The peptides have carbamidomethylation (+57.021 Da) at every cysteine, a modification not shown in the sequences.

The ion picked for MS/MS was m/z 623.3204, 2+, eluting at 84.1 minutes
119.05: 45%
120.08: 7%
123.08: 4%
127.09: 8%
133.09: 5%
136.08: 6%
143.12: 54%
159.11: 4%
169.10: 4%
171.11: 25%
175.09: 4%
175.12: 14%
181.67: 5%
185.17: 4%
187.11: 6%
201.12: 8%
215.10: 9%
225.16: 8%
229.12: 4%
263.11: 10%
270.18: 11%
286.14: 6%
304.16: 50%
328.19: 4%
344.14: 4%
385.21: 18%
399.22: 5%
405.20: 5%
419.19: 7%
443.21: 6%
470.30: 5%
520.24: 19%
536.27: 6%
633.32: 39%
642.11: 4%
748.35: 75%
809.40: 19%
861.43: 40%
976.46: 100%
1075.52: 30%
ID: GLVDIDLTDER (99%)
Monoisotopic mass: 1244.6248 Da; Bonds covered: 9 of 10; Source protein: Uncharacterized protein (Rv2137c, O06238); Residues: 109-119; Taxon: Mycobacterium tuberculosis; Precursor neutral mass: 1244.626 Da
Marked peaks: {"175.12": "y1", "304.16": "y2", "419.19": "y3", "520.24": "y4", "633.32": "y5", "748.35": "y6", "861.43": "y7", "976.46": "y8", "1075.52": "y9", "171.11": "b2", "270.18": "b3", "385.21": "b4", "143.12": "a2", "187.11": "int. VD-CO", "201.12": "int. DI-CO", "215.10": "int. VD", "229.12": "int. DI", "328.19": "int. LVD", "344.14": "int. DID", "443.21": "int. VDID"}

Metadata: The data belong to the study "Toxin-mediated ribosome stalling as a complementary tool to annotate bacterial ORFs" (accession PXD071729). The sample analysed here came from Mycobacterium tuberculosis H37Rv. Digest: trypsin. The instrument was Orbitrap Eclipse.